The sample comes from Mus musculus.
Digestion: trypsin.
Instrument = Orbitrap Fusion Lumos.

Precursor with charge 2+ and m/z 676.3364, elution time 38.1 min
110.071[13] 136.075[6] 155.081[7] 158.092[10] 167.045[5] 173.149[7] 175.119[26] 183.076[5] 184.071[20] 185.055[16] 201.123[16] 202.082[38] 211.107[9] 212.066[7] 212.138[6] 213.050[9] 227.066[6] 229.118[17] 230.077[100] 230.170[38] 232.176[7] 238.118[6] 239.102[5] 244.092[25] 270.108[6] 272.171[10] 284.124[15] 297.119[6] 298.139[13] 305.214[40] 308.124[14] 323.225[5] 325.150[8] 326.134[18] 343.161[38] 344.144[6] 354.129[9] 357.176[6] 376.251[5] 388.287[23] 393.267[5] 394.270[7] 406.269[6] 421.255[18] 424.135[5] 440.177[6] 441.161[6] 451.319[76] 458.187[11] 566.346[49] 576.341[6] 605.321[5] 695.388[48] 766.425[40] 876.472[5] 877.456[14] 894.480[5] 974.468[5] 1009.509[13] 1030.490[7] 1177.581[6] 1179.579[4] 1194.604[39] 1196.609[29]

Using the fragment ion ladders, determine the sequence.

The precursor ion at m/z 676.3364 carries charge 2+, so its neutral mass is 1350.658 Da.

Here is the y series, read from the C-terminus and starting from water plus a proton (19.018):
y1 451.319: +432.301 = K(+304.21)
y2 566.346: +115.027 = D
y3 695.388: +129.042 = E
y4 766.425: +71.037 = A
y5 894.480: +128.055 = Q
y6 1009.509: +115.029 = D
Mass difference, last y ion to MH+: 342.16 = a gap, left open

For the b series, read from the N-terminus and start from a proton (1.007):
b2 230.077: +229.070 = possibly D + N
b3 343.161: +113.084 = L/I
b4 458.187: +115.026 = D

Together the steps give <229.070>LDQAEDK[TMTpro], with each open stretch written as its mass. Each L may be isoleucine.

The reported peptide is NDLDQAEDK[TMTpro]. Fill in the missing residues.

229.070: ND, 229.070 by calculation
The peptide's calculated mass is 1350.659 Da.

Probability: 99%
Ions assigned: internal DL-CO = 201.123; a2 = 202.082; b2-H2O = 212.066; b2-NH3 = 213.050; internal DL = 229.118; b2 = 230.077; internal DQ = 244.092; whole tag = 305.214; b3-H2O = 325.150; b3-NH3 = 326.134; b3 = 343.161; internal DLD = 344.144; internal LDQ = 357.176; b4-H2O = 440.177; b4-NH3 = 441.161; y1 = 451.319; b4 = 458.187; y2 = 566.346; y3 = 695.388; y4 = 766.425; y5-H2O = 876.472; y5-NH3 = 877.456; y5 = 894.480; y6 = 1009.509